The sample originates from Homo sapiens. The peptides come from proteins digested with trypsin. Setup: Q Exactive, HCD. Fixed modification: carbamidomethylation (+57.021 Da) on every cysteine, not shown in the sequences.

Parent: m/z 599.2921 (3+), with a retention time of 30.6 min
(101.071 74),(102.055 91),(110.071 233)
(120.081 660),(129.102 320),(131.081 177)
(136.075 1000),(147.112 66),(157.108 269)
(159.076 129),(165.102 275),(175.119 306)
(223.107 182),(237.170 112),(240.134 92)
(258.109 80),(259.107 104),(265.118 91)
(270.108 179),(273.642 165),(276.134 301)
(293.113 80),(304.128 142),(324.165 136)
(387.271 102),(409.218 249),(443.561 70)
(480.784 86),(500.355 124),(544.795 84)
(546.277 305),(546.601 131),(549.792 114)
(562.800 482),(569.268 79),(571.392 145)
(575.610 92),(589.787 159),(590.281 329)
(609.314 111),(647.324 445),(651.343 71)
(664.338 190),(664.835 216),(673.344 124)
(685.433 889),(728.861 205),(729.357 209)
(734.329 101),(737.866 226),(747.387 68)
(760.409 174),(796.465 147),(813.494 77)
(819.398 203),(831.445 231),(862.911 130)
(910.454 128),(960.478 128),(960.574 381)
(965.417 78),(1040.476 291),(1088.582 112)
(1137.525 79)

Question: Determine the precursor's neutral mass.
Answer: In daltons, 1794.854, from (m/z − 1.00728) × 3.

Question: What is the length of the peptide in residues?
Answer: The peptide has 15 residues.

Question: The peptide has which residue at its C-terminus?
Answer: R, that is, arginine.

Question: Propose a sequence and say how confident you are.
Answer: ASYEQEKEALTHSFR
Probability correct: 0.99

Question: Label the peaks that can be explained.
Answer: 175.12 = y1; 409.22 = y3; 546.28 = y4; 273.64 = y4^2+; 647.32 = y5; 324.17 = y5^2+; 760.41 = y6; 831.45 = y7; 1088.58 = y9; 544.80 = y9^2+; 609.31 = y10^2+; 673.34 = y11^2+; 737.87 = y12^2+; 819.40 = y13^2+; 546.60 = y13^3+; 862.91 = y14^2+; 575.61 = y14^3+; 159.08 = b2; 965.42 = b8; 157.11 = y1-H2O; 664.34 = y11-H2O^2+; 664.84 = y11-NH3^2+; 728.86 = y12-H2O^2+; 729.36 = y12-NH3^2+; 304.13 = b3-H2O; 131.08 = a2; 258.11 = internal EQ; 265.12 = internal YE-CO; 293.11 = internal YE; 101.07 = immonium Q; 102.06 = immonium E; 110.07 = immonium H; 120.08 = immonium F; 136.08 = immonium Y